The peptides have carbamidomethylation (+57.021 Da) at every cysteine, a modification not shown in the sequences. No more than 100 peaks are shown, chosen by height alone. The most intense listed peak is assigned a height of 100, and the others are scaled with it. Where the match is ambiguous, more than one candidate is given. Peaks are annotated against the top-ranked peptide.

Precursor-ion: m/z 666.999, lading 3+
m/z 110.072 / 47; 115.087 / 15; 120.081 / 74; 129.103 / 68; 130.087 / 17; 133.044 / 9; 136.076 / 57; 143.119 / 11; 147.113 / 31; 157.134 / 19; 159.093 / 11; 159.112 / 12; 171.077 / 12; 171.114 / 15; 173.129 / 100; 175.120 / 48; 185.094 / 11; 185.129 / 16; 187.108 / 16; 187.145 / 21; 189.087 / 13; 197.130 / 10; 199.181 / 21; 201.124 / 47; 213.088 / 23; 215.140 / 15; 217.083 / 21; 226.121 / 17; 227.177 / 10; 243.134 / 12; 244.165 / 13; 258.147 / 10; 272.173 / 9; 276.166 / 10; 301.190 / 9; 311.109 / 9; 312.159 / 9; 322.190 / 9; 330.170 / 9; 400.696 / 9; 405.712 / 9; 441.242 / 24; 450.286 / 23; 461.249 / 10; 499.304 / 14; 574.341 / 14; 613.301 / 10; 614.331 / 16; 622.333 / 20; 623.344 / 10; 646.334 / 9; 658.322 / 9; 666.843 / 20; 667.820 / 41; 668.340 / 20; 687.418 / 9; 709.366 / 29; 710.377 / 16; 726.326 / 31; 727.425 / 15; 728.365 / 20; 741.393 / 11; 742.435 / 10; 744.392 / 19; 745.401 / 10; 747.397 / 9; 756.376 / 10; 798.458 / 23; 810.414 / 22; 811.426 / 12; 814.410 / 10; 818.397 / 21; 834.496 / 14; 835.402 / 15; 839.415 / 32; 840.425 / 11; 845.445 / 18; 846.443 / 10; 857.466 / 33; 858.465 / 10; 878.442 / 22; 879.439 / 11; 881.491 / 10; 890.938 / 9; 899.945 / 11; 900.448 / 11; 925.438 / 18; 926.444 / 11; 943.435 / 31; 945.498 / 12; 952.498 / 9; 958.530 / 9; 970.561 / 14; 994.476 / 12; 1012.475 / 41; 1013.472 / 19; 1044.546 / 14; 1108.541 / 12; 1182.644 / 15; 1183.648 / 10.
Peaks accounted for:
m/z 147.113: y1+ +K
m/z 613.301: y5+
m/z 741.393: y6+ +K
m/z 878.442: y7+ +H
m/z 728.365: y12++
m/z 835.402: y14++ +DV
m/z 899.945: y15++ +E
m/z 201.124: b2+ +SL
m/z 330.170: b3+ +E
m/z 129.103: y1-H2O+
m/z 130.087: y1-NH3+
m/z 258.147: y2-H2O+
m/z 890.938: y15-H2O++
m/z 312.159: b3-H2O+
m/z 173.129: a2+
m/z 450.286: internal IHKA
m/z 110.072: immonium H
m/z 136.076: immonium Y
m/z 879.439: y7+ isotope
m/z 900.448: y15++ isotope
Sequence: SLEDVTAEYIHKAEHEK
Match probability: 0.90
PTMs: none
Chemical formula: C87H135N23O31
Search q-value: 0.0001
From protein: Ankycorbin (RAI14, Q9P0K7)
Residues: 667-683
Taxon: Homo sapiens
Observed mass: 1997.975 Da
Stretches of unproven order: S1-L2, D4-V5, T6-I10, A13-E16

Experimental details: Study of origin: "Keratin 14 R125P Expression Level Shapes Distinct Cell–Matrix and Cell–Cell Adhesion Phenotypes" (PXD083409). The sample was taken from Homo sapiens. Sample conditions: material: integrin adhesion complexes from keratinocytes; time: 72 h culture; extract: DTBP-crosslinked integrin adhesion complex isolation, in-gel trypsin digestion. The digesting enzyme was trypsin. The instrument was Q Exactive HF.